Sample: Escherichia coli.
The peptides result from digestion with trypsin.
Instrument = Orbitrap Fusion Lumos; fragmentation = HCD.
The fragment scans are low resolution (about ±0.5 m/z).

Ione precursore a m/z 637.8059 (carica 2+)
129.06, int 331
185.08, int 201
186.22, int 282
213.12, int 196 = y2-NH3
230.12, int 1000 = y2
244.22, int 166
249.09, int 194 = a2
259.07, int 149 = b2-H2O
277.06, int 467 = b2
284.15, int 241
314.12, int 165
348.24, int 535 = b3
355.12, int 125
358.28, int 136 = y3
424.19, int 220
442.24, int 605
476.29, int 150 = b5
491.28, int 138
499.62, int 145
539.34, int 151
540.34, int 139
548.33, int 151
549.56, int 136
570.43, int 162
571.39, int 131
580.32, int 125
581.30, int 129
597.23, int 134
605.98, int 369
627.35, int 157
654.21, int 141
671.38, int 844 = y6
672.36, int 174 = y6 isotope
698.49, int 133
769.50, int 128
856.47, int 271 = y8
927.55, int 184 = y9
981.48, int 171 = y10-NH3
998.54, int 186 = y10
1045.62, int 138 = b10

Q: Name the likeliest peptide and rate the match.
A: M[+15.9949]EAAGKPTDKPN (almost certain, 99%)

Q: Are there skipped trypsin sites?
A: The peptide contains none.